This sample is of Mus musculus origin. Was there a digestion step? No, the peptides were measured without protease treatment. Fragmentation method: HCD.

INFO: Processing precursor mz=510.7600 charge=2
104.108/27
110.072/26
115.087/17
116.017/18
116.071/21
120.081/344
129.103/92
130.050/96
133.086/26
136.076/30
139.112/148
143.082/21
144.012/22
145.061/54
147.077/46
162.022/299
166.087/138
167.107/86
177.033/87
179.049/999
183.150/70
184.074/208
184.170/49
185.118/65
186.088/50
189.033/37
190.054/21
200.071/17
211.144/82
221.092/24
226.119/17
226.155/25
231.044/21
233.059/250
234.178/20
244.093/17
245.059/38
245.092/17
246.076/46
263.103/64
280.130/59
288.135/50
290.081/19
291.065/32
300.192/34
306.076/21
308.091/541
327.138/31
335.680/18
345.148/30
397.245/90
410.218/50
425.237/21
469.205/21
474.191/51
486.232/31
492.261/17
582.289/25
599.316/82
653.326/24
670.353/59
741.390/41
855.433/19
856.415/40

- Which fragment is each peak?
  166.087 y_1
280.130 y_2
486.232 b_4
599.316 b_5
670.353 b_6
335.680 b_6++
741.390 b_7
855.433 b_8
263.103 y_2-NH3
226.119 b_2-NH3
469.205 b_4-NH3
582.289 b_5-NH3
653.326 b_6-NH3
120.081 imm(F)

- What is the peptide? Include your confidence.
  1) KNENLAANF (prob. 99%)